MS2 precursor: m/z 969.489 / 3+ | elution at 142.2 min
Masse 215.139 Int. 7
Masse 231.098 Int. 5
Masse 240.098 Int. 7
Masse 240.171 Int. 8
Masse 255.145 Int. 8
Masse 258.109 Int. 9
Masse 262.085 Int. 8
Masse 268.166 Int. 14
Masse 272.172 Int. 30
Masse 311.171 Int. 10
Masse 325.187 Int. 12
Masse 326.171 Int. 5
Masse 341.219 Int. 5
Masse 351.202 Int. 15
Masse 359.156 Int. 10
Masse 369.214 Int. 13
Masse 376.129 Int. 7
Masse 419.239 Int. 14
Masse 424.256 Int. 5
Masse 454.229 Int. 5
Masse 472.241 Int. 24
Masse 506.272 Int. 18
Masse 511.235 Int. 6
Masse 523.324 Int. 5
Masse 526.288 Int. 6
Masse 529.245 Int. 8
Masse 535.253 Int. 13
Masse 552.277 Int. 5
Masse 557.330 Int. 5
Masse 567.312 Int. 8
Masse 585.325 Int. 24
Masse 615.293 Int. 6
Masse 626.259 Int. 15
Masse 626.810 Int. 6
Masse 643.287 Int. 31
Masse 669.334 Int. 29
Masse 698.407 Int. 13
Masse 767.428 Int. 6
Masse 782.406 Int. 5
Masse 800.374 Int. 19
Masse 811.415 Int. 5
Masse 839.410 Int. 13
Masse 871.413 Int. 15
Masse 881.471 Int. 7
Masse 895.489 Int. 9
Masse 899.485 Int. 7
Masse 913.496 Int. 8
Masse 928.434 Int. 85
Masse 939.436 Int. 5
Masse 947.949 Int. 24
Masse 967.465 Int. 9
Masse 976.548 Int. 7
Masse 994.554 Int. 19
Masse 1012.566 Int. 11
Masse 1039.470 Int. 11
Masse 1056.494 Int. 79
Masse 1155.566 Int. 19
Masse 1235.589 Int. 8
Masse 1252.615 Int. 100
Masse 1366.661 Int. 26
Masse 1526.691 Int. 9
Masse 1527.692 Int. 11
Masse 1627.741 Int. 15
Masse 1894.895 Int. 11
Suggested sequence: LTEQILNTVPGITC(+57.02)NPVQGAMYSFPR
Estimated probability: 0.99
Chemical formula: C128H204N34O39S2
Calculated monoisotopic mass: 2905.4466 Da
Order not shown by the fragments: L1-T2, E3-Q4, N7-T8, P10-I12, P25-R26
Fragment ions: 272.172 is y2 +PR, 419.239 is y3 +F, 506.272 is y4 +S, 669.334 is y5 +Y, 800.374 is y6 +M, 871.413 is y7 +A, 928.434 is y8 +G, 1056.494 is y9 +Q, 1155.566 is y10 +V, 1252.615 is y11 +P, 626.810 is y11 2+, 1366.661 is y12 +N, 1526.691 is y13 +C(+57.02), 1627.741 is y14 +T, 1894.895 is y17 +PGI, 947.949 is y17 2+, 215.139 is b2 +LT, 472.241 is b4 +EQ, 585.325 is b5 +I, 698.407 is b6 +L, 913.496 is b8 +NT, 1012.566 is b9 +V, 255.145 is y2-NH3, 1039.470 is y9-NH3, 1235.589 is y11-NH3, 939.436 is y17-NH3 2+, 326.171 is b3-H2O, 454.229 is b4-H2O, 567.312 is b5-H2O, 895.489 is b8-H2O, 994.554 is b9-H2O, 557.330 is a5, 231.098 is internal TE, 240.098 is internal EQ-H2O, 258.109 is internal EQ, 262.085 is internal TC(+57.02), 268.166 is internal PGI, 311.171 is internal NPV, 325.187 is internal PVQ, 341.219 is internal ILN, 359.156 is internal TEQ, 369.214 is internal PGIT, 376.129 is internal TC(+57.02)N, 529.245 is internal PGITC(+57.02), 643.287 is internal PGITC(+57.02)N, 1527.692 is y13 13C

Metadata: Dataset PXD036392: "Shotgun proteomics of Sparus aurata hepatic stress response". Origin (species): Sparus aurata. Sample details: material: liver; trial: hypoxia; time: 48 h. Protein cleavage by trypsin. Spectra from Q Exactive.